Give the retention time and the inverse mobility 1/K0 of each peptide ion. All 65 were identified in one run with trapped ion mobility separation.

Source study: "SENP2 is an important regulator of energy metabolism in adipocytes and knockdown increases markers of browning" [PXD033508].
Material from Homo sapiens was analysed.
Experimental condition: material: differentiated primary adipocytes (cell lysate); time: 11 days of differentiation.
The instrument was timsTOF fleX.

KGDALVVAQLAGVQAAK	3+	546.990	35.8	0.866
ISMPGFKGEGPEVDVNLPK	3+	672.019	44.2	0.901
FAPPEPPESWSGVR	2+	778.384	39.1	0.967
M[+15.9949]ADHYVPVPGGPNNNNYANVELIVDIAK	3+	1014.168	60.7	1.008
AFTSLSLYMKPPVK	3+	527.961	44.4	0.843
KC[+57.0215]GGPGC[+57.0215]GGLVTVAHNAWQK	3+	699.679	23.3	0.970
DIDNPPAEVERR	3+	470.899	7.6	0.791
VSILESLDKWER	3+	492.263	54.7	0.772
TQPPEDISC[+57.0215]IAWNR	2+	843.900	38.3	1.035
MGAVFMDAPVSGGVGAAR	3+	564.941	40.7	0.839
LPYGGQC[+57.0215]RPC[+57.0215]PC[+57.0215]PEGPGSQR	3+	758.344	11.6	0.853
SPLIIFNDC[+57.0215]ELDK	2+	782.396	52.6	1.034
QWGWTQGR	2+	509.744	26.9	0.830
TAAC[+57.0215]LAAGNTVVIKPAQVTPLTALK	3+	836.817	45.8	0.989
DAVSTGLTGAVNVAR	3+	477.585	30.5	0.798
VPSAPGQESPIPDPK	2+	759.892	17.5	0.979
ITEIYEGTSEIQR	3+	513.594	23.4	0.794
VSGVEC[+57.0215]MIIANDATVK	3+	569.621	40.8	0.815
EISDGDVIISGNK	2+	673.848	20.0	0.924
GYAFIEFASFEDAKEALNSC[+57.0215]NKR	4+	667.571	59.4	0.921
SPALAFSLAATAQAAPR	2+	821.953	49.3	1.150
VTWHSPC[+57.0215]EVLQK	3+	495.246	25.0	0.733
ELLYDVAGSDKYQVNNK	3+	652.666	29.6	0.835
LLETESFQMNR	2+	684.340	30.0	0.938
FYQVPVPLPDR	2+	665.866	44.2	0.922
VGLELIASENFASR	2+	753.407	50.4	0.999
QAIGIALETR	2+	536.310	27.3	0.854
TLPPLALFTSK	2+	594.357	61.1	0.869
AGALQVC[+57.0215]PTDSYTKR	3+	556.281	13.4	0.783
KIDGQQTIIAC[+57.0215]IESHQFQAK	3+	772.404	44.4	1.010
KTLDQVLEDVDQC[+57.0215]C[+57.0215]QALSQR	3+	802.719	54.9	0.875
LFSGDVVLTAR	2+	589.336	36.9	0.882
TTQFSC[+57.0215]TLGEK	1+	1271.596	14.7	1.530
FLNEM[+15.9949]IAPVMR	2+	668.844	37.0	0.927
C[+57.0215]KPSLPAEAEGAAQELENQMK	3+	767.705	53.5	0.904
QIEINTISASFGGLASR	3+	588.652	55.1	0.885
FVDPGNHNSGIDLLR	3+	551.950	33.3	0.783
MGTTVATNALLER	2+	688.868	30.8	0.962
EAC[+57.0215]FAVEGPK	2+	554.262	15.5	0.857
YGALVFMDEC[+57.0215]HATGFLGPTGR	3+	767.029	55.4	0.922
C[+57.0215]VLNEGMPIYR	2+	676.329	34.0	0.937
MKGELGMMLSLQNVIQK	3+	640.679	60.2	0.818
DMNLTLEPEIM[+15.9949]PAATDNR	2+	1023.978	43.9	1.133
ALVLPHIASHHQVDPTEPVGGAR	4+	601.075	24.5	0.896
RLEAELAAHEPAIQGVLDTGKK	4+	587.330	34.5	0.888
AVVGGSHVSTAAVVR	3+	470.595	7.6	0.780
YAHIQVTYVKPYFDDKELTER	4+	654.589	36.5	0.908
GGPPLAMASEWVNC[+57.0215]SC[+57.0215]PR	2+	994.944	51.7	1.139
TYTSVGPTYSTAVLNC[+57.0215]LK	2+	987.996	47.7	1.151
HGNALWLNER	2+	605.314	21.5	0.905
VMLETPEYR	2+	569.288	23.5	0.870
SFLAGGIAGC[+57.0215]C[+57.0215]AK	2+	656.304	28.8	0.937
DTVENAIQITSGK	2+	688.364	29.9	0.947
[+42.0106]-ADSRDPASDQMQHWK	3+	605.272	16.7	0.831
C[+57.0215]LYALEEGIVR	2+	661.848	44.3	0.934
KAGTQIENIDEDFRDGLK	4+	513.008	34.3	0.762
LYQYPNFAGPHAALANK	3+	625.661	32.0	0.818
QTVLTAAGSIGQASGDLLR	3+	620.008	50.8	0.949
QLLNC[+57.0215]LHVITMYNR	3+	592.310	47.5	0.872
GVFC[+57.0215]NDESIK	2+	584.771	16.0	0.866
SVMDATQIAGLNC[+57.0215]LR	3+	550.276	46.6	0.833
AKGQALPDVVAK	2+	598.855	9.4	0.900
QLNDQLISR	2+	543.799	16.4	0.856
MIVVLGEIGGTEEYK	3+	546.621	50.9	0.864
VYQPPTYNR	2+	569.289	9.0	0.857